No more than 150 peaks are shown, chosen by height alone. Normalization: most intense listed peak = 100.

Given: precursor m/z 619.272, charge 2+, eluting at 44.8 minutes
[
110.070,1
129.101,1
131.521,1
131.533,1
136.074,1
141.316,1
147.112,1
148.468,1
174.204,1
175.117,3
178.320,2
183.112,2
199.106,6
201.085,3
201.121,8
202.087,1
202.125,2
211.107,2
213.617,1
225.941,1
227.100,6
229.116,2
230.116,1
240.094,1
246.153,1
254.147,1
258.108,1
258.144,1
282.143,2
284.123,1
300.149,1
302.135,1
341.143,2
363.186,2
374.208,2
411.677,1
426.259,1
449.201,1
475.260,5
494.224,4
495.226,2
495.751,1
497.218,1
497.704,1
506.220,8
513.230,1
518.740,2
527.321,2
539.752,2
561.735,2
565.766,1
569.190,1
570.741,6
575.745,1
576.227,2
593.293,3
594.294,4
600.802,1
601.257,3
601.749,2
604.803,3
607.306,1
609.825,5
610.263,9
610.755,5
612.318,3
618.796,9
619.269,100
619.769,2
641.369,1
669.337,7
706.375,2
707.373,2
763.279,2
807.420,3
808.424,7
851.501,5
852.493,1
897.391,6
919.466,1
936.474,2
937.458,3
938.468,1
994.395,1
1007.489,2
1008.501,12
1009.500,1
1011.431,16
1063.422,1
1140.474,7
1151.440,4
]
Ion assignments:
175.117 → y1 +R
246.153 → y2 +A
374.208 → y3 +Q
475.260 → y4 +T
612.318 → y5 +H
669.337 → y6 +G
897.391 → y7 +C(nem)
449.201 → y7^2
1011.431 → y8 +N
506.220 → y8^2
1140.474 → y9 +E
570.741 → y9^2
227.100 → b2 +PE
341.143 → b3 +N
569.190 → b4 +C(nem)
763.279 → b6 +GH
1063.422 → b9 +TQA
994.395 → y8-NH3
497.218 → y8-H2O^2
497.704 → y8-NH3^2
561.735 → y9-H2O^2
199.106 → a2
610.263 → parent-H2O^2
610.755 → parent-NH3^2
619.269 → parent^2
110.070 → imm. H
619.769 → parent^2 13C
First choice: PENC(nem)GHTQAR 99%
Modified residues: N-ethylmaleimide on C4
Explained intensity: 59%
Neutral mass: 1236.529 Da
Termini: one end was not made by the enzyme
Order not fixed by the main ion series: none

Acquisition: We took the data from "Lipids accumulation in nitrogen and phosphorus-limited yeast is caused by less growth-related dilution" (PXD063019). The study's record names Yarrowia lipolytica and Rhodotorula toruloides. enzyme=trypsin. MS2 fragmentation method: HCD.